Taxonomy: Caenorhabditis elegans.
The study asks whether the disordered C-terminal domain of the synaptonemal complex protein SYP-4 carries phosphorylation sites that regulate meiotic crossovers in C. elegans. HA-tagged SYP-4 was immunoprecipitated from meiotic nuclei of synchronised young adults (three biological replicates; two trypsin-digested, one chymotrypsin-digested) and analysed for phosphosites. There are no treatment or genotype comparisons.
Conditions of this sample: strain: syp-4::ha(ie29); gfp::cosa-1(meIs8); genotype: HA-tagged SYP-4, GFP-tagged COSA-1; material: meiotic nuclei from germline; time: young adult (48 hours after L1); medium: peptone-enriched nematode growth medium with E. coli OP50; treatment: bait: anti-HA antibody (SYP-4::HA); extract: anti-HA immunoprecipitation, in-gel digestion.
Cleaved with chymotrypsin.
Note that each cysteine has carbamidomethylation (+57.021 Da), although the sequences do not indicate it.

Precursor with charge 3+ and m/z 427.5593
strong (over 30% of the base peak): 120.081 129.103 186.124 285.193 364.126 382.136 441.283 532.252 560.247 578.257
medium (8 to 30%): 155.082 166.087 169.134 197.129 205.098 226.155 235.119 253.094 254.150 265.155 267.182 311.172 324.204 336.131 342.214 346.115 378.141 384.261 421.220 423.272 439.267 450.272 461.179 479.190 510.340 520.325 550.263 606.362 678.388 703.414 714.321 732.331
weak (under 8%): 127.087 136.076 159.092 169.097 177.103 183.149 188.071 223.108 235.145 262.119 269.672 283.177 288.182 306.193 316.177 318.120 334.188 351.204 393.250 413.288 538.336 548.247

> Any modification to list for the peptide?
No modifications to list.

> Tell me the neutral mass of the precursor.
(m/z − 1.00728) × 3 = 1279.656 Da.

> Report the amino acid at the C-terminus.
It is phenylalanine (F).

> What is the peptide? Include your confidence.
1. EDHPVPGVGKVF, probability 0.99

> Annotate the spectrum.
120.08 imm F; 166.09 y1; 197.13 y3(2+); 254.15 int VPG; 265.16 y2; 285.19 int VGK; 311.17 int PGVG; 334.19 int HPV; 342.21 int GVGK; 351.20 int PVPG; 364.13 b3-18; 382.14 b3; 384.26 int VGKV; 393.25 y3; 439.27 int PGVGK; 450.27 y4; 461.18 b4-18; 479.19 b4; 538.34 int PGVGKV; 550.26 a5; 560.25 b5-18; 578.26 b5; 606.36 y6; 703.41 y7; 714.32 b7-18; 732.33 b7

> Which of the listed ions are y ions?
y1, y2, y3, y4, y6 and y7.